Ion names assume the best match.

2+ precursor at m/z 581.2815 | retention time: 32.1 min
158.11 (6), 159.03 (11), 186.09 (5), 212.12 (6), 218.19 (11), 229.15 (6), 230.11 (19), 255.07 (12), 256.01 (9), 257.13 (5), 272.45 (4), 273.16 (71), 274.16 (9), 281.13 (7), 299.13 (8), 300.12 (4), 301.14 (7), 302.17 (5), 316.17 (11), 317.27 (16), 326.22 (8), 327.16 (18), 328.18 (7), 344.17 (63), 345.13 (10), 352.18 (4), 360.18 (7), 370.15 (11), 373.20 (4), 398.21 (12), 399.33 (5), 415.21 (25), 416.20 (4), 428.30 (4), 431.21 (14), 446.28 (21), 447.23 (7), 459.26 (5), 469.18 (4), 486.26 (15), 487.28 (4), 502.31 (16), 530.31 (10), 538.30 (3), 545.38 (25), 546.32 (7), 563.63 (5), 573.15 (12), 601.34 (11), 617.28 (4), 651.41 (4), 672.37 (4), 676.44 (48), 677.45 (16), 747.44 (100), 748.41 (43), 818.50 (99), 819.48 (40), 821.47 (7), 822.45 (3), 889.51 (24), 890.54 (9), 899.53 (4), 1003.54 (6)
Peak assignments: 747.44 -> y7; 818.50 -> y8; 273.16 -> b2; 344.17 -> b3; 676.44 -> y6; 748.41 -> y7 13C; 819.48 -> y8 13C; 545.38 -> y5; 415.21 -> b4; 889.51 -> y9; 446.28 -> y4; 327.16 -> b3-NH3; 317.27 -> y3; 502.31 -> y10(2+); 677.45 -> y6 13C; 486.26 -> b5; 255.07 -> b2-H2O; 398.21 -> b4-NH3; 316.17 -> a3; 159.03 -> b1; 218.19 -> y2; 890.54 -> y9 13C; 326.22 -> b3-H2O; 546.32 -> y5 13C; 447.23 -> y4 13C; 1003.54 -> y10; 469.18 -> b5-NH3; 428.30 -> y4-H2O; 416.20 -> b4 13C; 617.28 -> b6; 487.28 -> b5 13C
Proposed peptide: (+43.01)-DNAAAMVEVAK (low)

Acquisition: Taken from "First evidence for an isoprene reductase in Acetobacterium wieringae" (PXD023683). Cleaved with trypsin. The measurements used Orbitrap Fusion Lumos as the mass spectrometer and HCD for fragmentation. Expect fragment mass errors of up to 0.5 m/z.